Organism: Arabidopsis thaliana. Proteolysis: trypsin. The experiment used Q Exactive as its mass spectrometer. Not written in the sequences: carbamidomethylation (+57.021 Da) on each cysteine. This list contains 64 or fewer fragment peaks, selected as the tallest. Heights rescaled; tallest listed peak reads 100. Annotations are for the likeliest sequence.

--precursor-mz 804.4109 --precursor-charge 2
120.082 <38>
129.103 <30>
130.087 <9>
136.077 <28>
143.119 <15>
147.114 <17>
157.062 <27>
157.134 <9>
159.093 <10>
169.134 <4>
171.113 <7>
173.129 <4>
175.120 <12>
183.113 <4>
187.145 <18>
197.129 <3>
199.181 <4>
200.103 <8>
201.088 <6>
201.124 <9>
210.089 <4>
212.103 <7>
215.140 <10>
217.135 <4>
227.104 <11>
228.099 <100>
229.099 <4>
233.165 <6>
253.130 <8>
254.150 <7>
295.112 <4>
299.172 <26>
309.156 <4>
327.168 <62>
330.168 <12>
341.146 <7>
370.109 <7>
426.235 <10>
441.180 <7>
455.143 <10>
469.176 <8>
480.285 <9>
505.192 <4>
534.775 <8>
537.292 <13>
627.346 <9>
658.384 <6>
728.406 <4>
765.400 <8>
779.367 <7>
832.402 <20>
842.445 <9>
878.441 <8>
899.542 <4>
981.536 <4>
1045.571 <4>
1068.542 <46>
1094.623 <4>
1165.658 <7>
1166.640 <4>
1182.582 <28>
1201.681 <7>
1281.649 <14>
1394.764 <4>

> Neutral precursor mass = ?
It is 1606.807 Da, since (m/z − 1.00728) × 2 gives that value.

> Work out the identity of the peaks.
147.114 → y1 +K
480.285 → y4 +FSV
627.346 → y5 +F
728.406 → y6 +T
842.445 → y7 +N
1068.542 → y9 +PE
534.775 → y9++
1182.582 → y10 +N
1281.649 → y11 +V
157.062 → b1 +[+27.9949]-Q
228.099 → b2 +A
327.168 → b3 +V
426.235 → b4 +V
129.103 → y1-H2O
130.087 → y1-NH3
210.089 → b2-H2O
309.156 → b3-H2O
200.103 → a2
299.172 → a3
143.119 → internal AV-CO
171.113 → internal AV
212.103 → internal NP
227.104 → internal PE
341.146 → internal NPE
120.082 → imm F

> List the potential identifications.
[+27.9949]-QAVVNPENTFFSVK
P(correct): 0.90

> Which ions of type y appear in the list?
y1, y4, y5, y6, y7, y9, y10 and y11.

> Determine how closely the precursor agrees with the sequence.
The computed m/z is 804.4068; the error is therefore +5.1 ppm.

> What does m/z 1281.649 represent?
The annotation at m/z 1281.649 is y11, which stands for the last 11 residues (VNPENTFFSVK), charge 1+.

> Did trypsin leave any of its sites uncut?
None were missed.